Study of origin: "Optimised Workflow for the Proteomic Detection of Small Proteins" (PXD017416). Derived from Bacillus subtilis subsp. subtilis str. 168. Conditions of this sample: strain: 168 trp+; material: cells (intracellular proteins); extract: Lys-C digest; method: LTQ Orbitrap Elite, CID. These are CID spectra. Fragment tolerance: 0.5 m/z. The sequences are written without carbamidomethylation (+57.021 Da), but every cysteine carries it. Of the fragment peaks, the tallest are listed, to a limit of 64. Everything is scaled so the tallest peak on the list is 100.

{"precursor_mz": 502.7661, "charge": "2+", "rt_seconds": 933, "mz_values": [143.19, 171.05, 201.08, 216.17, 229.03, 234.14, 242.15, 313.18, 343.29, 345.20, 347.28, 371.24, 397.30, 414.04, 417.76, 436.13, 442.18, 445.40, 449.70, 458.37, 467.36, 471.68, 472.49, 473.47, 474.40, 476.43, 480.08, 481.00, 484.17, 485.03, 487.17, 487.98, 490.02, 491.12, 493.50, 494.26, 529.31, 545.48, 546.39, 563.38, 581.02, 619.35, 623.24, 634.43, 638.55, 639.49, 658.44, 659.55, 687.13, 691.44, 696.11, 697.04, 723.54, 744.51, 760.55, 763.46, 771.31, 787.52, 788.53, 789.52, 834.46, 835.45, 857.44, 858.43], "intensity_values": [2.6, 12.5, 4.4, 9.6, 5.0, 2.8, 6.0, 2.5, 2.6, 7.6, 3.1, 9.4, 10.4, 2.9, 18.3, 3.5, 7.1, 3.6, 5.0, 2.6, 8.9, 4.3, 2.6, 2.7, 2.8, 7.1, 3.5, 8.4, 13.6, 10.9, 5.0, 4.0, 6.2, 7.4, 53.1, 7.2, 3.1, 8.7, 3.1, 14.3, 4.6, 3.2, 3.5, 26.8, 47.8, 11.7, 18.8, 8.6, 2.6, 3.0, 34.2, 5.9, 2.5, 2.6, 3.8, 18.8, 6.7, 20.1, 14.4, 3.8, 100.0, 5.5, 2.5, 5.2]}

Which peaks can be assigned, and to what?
[(143.19, "a(2)"), (171.05, "b(2)"), (216.17, "y(2)-H2O"), (234.14, "y(2)"), (242.15, "b(3)"), (343.29, "a(4)"), (347.28, "y(3)"), (371.24, "b(4)"), (417.76, "y(8)(2+)"), (467.36, "y(9)(2+)"), (476.43, "y(4)"), (493.50, "prec-H2O(2+)"), (529.31, "b(6)"), (563.38, "y(5)"), (634.43, "y(6)"), (658.44, "b(7)"), (659.55, "b(7) isotope"), (763.46, "y(7)"), (834.46, "y(8)"), (835.45, "y(8) isotope"), (858.43, "b(9)")]

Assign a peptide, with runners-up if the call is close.
1. AVAEASELSK (99%)